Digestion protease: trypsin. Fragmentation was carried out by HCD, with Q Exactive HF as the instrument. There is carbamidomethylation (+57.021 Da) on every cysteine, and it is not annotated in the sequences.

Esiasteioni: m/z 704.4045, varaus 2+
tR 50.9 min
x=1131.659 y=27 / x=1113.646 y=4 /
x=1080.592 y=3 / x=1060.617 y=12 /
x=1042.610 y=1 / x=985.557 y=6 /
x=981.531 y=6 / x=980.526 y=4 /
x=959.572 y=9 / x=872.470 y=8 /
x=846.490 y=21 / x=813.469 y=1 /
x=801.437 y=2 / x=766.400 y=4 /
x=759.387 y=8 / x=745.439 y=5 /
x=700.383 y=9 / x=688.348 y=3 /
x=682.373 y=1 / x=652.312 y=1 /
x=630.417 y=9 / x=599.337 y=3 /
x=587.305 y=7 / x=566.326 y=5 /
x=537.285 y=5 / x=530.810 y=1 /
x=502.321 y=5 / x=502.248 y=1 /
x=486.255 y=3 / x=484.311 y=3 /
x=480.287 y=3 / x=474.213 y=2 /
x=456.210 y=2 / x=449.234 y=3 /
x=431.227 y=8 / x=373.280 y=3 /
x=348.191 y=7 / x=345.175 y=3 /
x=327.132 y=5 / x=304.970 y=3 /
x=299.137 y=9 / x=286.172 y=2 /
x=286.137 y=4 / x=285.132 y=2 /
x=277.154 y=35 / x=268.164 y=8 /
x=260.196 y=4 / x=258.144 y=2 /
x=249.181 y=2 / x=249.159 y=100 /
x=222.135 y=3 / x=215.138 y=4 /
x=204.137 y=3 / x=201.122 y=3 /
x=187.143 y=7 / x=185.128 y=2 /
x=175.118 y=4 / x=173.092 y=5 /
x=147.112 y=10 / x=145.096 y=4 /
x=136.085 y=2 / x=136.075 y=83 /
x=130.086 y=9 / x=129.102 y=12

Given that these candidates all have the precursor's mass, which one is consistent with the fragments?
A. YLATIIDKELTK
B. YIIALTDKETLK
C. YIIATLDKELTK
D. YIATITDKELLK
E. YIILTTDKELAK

Answer: D
b and y ions matched to peaks: 11 for A, 5 for B, 5 for C, 16 for D and 4 for E.

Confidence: 99%
Identified fragments: [(129.10, "y1-H2O"), (130.09, "y1-NH3"), (136.08, "Imm-Y"), (145.10, "internal-AT-CO"), (147.11, "y1"), (173.09, "internal-AT"), (185.13, "internal-IA"), (187.14, "internal-TI-CO"), (215.14, "internal-TI"), (249.16, "a2"), (258.14, "internal-KE"), (260.20, "y2"), (268.16, "internal-IAT-H2O"), (277.15, "b2"), (286.17, "internal-IAT"), (345.18, "internal-TDK"), (348.19, "b3"), (373.28, "y3"), (431.23, "b4-H2O"), (449.23, "b4"), (474.21, "internal-TDKE"), (480.29, "y8²⁺"), (484.31, "y4-H2O"), (486.26, "internal-DKEL"), (502.32, "y4"), (530.81, "y9²⁺"), (566.33, "y10²⁺"), (630.42, "y5"), (745.44, "y6"), (846.49, "y7"), (959.57, "y8"), (1042.61, "y9-H2O"), (1060.62, "y9"), (1113.65, "y10-H2O"), (1131.66, "y10")]